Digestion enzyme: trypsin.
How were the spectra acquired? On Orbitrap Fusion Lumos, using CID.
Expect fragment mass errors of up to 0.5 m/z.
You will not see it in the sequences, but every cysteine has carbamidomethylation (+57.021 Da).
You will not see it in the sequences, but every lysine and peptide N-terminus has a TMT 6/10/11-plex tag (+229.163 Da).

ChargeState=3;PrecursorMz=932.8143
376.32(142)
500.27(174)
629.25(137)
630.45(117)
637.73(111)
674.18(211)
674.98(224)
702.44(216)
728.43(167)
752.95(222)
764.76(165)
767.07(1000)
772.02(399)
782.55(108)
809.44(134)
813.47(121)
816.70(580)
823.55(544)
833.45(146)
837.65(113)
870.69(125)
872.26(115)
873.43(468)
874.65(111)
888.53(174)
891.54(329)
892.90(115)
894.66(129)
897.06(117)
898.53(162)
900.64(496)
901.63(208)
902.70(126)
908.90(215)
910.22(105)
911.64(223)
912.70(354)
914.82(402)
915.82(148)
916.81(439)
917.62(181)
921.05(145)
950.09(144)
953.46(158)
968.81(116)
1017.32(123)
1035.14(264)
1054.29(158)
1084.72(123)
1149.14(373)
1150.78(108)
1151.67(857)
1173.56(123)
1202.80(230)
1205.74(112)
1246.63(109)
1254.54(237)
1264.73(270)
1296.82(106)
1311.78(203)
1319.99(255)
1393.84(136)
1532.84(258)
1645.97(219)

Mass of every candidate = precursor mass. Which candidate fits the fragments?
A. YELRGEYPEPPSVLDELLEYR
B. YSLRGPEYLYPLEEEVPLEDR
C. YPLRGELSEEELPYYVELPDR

C fits best.

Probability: 99%
Fragment matches: 500.27 is y4, 702.44 is b10²⁺, 728.43 is y6, 752.95 is y12-H2O²⁺, 767.07 is b11²⁺, 816.70 is b5, 823.55 is b12²⁺, 872.26 is b13²⁺, 891.54 is y7, 953.46 is b14²⁺, 1035.14 is b15²⁺, 1084.72 is b16²⁺, 1149.14 is b17²⁺, 1151.67 is y9, 1202.80 is y20²⁺, 1205.74 is b18²⁺, 1254.54 is b19²⁺, 1264.73 is y10, 1311.78 is b20²⁺, 1393.84 is y11, 1532.84 is b11, 1645.97 is b12